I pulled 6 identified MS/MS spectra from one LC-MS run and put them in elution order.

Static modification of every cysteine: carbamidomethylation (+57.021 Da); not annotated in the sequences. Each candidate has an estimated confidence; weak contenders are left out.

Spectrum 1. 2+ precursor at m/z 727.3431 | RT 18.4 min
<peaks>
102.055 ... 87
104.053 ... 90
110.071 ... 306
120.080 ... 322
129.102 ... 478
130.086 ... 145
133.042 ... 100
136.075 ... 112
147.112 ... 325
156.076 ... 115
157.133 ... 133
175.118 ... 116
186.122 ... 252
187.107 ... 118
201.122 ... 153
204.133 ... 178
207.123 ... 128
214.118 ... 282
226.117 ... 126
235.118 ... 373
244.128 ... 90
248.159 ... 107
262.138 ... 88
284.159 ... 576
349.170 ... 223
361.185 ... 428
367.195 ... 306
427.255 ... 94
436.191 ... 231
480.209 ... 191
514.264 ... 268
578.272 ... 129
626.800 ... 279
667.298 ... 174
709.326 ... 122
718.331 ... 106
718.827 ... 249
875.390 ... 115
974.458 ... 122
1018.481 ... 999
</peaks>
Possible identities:
1. NSPHPQDVVMSDK: secure
Modified residues: none | Matched intensity: 54% | Backbone bonds with an ion: 8 of 12 | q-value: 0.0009 | Observed mass: 1452.672 Da
Peak assignments:
m/z 104.053: imm(M)
m/z 110.071: imm(H)
m/z 129.102: y1-H2O+
m/z 130.086: y1-NH3+
m/z 147.112: y1+
m/z 207.123: int PH-CO
m/z 226.117: int PQ
m/z 235.118: int PH
m/z 244.128: y2-H2O+
m/z 262.138: y2+
m/z 349.170: y3+
m/z 436.191: b4+
m/z 480.209: y4+
m/z 578.272: y10++
m/z 626.800: y11++
m/z 718.331: parent-H2O++
m/z 718.827: parent-NH3++
m/z 875.390: b8+
m/z 974.458: b9+
m/z 1018.481: y9+

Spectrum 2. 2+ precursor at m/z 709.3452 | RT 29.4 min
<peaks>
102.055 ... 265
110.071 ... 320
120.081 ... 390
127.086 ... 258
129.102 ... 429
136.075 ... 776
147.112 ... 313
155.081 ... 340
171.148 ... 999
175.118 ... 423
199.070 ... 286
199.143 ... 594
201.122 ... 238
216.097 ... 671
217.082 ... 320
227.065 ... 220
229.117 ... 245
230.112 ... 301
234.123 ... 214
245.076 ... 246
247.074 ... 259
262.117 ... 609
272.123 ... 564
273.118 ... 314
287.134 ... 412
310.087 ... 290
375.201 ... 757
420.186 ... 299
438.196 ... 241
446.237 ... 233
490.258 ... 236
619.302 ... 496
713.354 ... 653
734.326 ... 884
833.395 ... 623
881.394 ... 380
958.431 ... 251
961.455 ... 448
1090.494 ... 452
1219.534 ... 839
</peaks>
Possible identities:
1. VVEEQVDSEIDR: secure
Modified residues: none | Matched intensity: 37% | Backbone bonds with an ion: 7 of 11 | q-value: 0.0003 | Observed mass: 1416.676 Da
Peak assignments:
m/z 102.055: imm(E)
m/z 171.148: a2+
m/z 175.118: y1+
m/z 199.143: b2+
m/z 273.118: y2-NH3+
m/z 619.302: y5+
m/z 734.326: y6+
m/z 833.395: y7+
m/z 961.455: y8+
m/z 1090.494: y9+
m/z 1219.534: y10+

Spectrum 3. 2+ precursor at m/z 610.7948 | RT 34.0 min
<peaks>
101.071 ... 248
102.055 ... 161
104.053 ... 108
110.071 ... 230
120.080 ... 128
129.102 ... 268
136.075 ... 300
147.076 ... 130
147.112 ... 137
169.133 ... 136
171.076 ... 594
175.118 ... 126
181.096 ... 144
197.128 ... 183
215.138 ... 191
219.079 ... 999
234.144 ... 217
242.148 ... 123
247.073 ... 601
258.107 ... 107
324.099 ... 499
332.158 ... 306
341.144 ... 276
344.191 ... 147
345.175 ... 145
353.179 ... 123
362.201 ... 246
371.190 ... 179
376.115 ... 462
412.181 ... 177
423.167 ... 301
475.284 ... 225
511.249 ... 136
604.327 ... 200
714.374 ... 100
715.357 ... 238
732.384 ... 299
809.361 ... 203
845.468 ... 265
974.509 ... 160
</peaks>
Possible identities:
1. DMEIQEIQSK: secure
Modified residues: none | Matched intensity: 59% | Backbone bonds with an ion: 8 of 9 | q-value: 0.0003 | Observed mass: 1219.575 Da
Peak assignments:
m/z 101.071: imm(Q)
m/z 102.055: imm(E)
m/z 104.053: imm(M)
m/z 129.102: y1-H2O+
m/z 147.112: y1+
m/z 219.079: a2+
m/z 234.144: y2+
m/z 242.148: int IQ
m/z 247.073: b2+
m/z 258.107: int QE
m/z 344.191: y3-H2O+
m/z 345.175: y3-NH3+
m/z 353.179: int EIQ-H2O
m/z 362.201: y3+
m/z 371.190: int EIQ
m/z 376.115: b3+
m/z 475.284: y4+
m/z 604.327: y5+
m/z 714.374: y6-H2O+
m/z 715.357: y6-NH3+
m/z 732.384: y6+
m/z 845.468: y7+
m/z 974.509: y8+

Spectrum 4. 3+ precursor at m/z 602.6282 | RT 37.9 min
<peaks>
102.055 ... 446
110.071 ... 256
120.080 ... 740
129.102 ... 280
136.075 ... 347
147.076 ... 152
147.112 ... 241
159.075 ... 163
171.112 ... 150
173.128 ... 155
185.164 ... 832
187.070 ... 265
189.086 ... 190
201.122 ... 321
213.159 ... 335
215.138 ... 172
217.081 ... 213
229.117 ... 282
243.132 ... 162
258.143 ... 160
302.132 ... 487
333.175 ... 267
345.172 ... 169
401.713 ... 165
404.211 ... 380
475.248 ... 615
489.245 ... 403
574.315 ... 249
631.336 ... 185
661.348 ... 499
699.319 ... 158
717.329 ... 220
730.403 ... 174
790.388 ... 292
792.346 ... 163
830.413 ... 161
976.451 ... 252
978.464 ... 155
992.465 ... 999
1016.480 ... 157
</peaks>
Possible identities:
1. FPTHSFIGEESVAAGEK: secure
Modified residues: none | Matched intensity: 45% | Backbone bonds with an ion: 9 of 16 | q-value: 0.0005 | Observed mass: 1804.863 Da
Peak assignments:
m/z 102.055: imm(E)
m/z 110.071: imm(H)
m/z 120.080: imm(F)
m/z 129.102: y1-H2O+
m/z 147.112: y1+
m/z 258.143: y2-H2O+
m/z 333.175: y3+
m/z 404.211: y4+
m/z 475.248: y5+
m/z 574.315: y6+
m/z 661.348: y7+
m/z 699.319: b6-H2O+
m/z 717.329: b6+
m/z 790.388: y8+
m/z 830.413: b7+
m/z 976.451: y10+
m/z 1016.480: b9+

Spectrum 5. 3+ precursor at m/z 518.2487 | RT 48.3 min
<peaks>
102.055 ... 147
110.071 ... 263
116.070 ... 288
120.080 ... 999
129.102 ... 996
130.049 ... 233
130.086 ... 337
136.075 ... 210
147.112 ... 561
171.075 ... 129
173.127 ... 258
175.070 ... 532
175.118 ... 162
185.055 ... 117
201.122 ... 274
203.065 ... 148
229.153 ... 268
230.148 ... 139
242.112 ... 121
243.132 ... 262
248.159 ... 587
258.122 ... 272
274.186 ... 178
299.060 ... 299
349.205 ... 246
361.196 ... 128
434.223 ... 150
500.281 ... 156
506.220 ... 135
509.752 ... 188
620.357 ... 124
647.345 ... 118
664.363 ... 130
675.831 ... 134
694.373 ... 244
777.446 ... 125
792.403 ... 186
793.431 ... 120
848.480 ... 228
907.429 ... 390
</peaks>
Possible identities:
1. DSSGFEHVFLGETK: probable
Modified residues: none | Matched intensity: 53% | Backbone bonds with an ion: 5 of 13 | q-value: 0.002 | Observed mass: 1551.724 Da
Peak assignments:
m/z 102.055: imm(E)
m/z 110.071: imm(H)
m/z 116.070: y2-NH3++
m/z 120.080: imm(F)
m/z 129.102: y1-H2O+
m/z 130.086: y1-NH3+
m/z 147.112: y1+
m/z 175.070: a2+
m/z 185.055: b2-H2O+
m/z 203.065: b2+
m/z 230.148: y2-H2O+
m/z 248.159: y2+
m/z 434.223: y4+
m/z 675.831: y12++
m/z 694.373: y6+

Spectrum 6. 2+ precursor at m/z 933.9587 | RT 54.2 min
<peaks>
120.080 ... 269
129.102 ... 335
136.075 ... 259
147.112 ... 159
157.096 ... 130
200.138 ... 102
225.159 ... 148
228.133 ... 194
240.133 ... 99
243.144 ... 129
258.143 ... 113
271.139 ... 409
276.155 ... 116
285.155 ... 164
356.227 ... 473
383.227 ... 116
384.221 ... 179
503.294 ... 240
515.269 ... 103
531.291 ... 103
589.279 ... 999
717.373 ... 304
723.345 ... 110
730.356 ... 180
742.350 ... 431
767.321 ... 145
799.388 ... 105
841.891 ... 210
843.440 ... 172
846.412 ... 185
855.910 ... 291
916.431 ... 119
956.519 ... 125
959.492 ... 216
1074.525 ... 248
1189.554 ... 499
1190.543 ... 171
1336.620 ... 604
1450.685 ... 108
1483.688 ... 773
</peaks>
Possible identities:
1. GVGGIFFDDLEKPSEEK: secure
Modified residues: none | Matched intensity: 76% | Backbone bonds with an ion: 12 of 16 | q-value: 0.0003 | Observed mass: 1865.903 Da
Peak assignments:
m/z 120.080: imm(F)
m/z 129.102: a2+
m/z 147.112: y1+
m/z 157.096: b2+
m/z 228.133: int GGI
m/z 243.144: a4+
m/z 258.143: y2-H2O+
m/z 271.139: b4+
m/z 276.155: y2+
m/z 356.227: a5+
m/z 384.221: b5+
m/z 503.294: a6+
m/z 531.291: b6+
m/z 589.279: y5+
m/z 717.373: y6+
m/z 723.345: b14-NH3++
m/z 742.350: y12++
m/z 846.412: y7+
m/z 855.910: y15++
m/z 959.492: y8+
m/z 1074.525: y9+
m/z 1189.554: y10+
m/z 1336.620: y11+
m/z 1483.688: y12+

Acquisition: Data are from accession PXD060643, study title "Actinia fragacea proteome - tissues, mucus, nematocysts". Origin (species): Actinia fragacea. Experimental condition: extract: SDT buffer protein extract, trypsin digest. Proteins were digested with trypsin. Instrument of acquisition: Q Exactive HF.